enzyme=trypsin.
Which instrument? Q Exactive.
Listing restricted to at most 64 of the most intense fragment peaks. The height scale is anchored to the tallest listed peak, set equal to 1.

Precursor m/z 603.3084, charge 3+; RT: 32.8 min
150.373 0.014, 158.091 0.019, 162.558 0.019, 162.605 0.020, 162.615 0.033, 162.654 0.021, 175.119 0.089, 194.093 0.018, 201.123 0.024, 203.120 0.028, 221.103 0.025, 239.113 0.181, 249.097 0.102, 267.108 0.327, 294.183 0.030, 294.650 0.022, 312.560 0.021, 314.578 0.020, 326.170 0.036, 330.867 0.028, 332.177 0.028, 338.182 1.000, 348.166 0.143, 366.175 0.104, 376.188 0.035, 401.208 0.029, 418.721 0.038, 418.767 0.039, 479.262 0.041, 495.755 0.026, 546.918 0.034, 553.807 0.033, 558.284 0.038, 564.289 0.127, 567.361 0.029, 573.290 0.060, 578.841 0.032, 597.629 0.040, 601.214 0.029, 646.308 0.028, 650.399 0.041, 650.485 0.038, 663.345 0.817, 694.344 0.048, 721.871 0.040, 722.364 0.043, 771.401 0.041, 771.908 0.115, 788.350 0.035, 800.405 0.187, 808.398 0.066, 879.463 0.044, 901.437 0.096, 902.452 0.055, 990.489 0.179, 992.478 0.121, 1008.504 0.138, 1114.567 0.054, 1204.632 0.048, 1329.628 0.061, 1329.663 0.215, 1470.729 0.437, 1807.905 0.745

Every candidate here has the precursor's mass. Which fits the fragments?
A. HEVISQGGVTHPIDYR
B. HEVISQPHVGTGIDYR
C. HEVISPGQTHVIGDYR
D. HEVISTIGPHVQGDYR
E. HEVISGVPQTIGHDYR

It is A, HEVISQGGVTHPIDYR. Matched ions (b and y): 19 for A, 11 for B, 12 for C, 9 for D and 9 for E.

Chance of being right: 99%
Peak assignments: y(2)+ at 338.182; y(5)+ at 663.345; parent+ at 1807.905; b(14)+ at 1470.729; b(2)+ at 267.108; y(12)+ at 1329.663; y(6)+ at 800.405; a(2)+ at 239.113; b(10)-H2O+ at 990.489; b(3)-H2O+ at 348.166; b(10)+ at 1008.504; b(11)-H2O++ at 564.289; b(3)+ at 366.175; b(2)-H2O+ at 249.097; y(7)+ at 901.437; y(1)+ at 175.119; b(8)+ at 808.398; b(11)++ at 573.290; y(10)+ at 1114.567; b(6)+ at 694.344; y(14)++ at 771.401; b(4)+ at 479.262; y(13)++ at 721.871; parent-NH3+++ at 597.629; internal PID at 326.170; b(7)++ at 376.188; y(5)-NH3+ at 646.308; y(5)++ at 332.177; b(10)-H2O++ at 495.755; internal IS at 201.123; y(1)-NH3+ at 158.091